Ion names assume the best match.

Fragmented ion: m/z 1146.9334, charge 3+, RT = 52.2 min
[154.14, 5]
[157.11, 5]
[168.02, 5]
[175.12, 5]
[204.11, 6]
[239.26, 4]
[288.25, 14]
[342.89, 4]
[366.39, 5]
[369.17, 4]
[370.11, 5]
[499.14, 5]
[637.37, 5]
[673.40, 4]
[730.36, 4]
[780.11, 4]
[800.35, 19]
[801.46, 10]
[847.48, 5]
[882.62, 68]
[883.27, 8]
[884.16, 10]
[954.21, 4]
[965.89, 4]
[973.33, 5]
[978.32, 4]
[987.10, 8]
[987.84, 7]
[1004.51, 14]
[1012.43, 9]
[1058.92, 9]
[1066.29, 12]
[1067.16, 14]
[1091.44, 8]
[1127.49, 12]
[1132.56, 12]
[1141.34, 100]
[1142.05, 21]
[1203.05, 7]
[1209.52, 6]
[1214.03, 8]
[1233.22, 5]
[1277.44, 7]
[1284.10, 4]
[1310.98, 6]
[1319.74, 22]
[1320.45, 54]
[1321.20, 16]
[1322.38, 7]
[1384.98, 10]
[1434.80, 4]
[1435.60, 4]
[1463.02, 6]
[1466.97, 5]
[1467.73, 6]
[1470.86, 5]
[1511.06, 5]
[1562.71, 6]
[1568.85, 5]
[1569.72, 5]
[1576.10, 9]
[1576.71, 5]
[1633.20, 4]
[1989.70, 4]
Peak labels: no assignments
Top candidate: no confident match
Neutral mass: 3437.778 Da

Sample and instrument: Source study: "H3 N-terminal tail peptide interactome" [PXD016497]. This one is from Xenopus laevis. Sample details: material: egg extract; extract: biotinylated H3.3 N-terminal tail peptide pull-down, streptavidin beads. Digestion was done with trypsin. Mass spectrometer Orbitrap Fusion, fragmentation HCD. Fragments were measured at unit resolution, so match them within 0.5 m/z.